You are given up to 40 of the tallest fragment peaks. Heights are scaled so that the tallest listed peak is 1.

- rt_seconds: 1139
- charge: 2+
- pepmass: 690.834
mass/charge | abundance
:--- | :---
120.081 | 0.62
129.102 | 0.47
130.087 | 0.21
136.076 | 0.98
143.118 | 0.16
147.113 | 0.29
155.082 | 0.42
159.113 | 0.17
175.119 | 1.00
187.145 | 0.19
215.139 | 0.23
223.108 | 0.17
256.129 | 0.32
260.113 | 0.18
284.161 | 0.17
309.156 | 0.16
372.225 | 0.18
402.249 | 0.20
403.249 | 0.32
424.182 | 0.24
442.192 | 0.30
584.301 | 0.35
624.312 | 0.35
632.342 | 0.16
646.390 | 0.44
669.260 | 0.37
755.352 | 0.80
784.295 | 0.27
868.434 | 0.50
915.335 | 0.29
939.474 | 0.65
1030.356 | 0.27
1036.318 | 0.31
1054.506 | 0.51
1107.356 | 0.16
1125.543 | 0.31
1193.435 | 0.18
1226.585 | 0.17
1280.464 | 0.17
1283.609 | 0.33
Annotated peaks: 120.081 [immonium F]; 155.082 [b2]; 175.119 [y1]; 256.129 [b3]; 309.156 [b4-H2O]; 424.182 [b5-H2O]; 442.192 [b5]; 624.312 [y5]; 755.352 [y6]; 868.434 [y7]; 939.474 [y8]; 1054.506 [y9]; 1125.543 [y10]; 1226.585 [y11]; 1283.609 [y12]
Matches:
* PGTADAIMSFQSR	0.99
Intensity explained: 49%
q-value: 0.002
Neutral mass: 1379.653 Da
Residues whose order the peaks leave open: S9-S12

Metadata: Proteolysis: trypsin. Instrument = Q Exactive HF; fragmentation = HCD.